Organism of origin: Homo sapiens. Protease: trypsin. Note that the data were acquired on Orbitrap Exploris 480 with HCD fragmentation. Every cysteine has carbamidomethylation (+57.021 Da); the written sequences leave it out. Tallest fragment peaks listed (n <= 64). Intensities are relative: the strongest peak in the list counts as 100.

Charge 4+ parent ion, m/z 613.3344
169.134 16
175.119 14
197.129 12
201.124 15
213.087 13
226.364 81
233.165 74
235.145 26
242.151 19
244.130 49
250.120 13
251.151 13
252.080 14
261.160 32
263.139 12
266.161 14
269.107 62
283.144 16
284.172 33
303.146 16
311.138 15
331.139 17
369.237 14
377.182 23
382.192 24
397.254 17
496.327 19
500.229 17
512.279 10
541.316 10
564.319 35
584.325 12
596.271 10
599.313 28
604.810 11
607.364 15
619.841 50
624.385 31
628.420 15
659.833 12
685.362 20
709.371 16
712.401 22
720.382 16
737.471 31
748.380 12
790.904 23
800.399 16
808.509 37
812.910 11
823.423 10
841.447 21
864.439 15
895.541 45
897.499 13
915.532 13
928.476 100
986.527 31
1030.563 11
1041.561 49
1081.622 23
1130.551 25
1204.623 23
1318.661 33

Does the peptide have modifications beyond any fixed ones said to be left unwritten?
None to report.

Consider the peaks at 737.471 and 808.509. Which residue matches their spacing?
The gap comes to 71.038. The residue that fits is alanine (A), residue mass 71.037.

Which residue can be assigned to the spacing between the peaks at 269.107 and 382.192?
Observed 113.085, residue mass 113.084, matched to leucine or isoleucine (L/I).

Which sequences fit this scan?
MHIFKPVSVQAMWSALQVLHK (99%)

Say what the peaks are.
266.161 = y2-18 | 269.107 = b2 | 284.172 = y2 | 369.237 = y6^2 | 382.192 = b3 | 397.254 = y3 | 496.327 = y4 | 541.316 = y9^2 | 584.325 = b10^2 | 607.364 = y5-17 | 619.841 = b11^2 | 624.385 = y5 | 685.362 = b12^2 | 737.471 = y6 | 808.509 = y7 | 812.910 = b14-18^2 | 895.541 = y8 | 897.499 = y16^2 | 1081.622 = y9
Apparently also in the isolation window: IFYVNYLSELSEHVK, 3+, precursor 614.32. Ions: 261.160 = b2 | 599.313 = y5 | 712.401 = y6 | 800.399 = b6 | 841.447 = y7 | 928.476 = y8 | 1041.561 = y9 | 1204.623 = y10 | 1318.661 = y11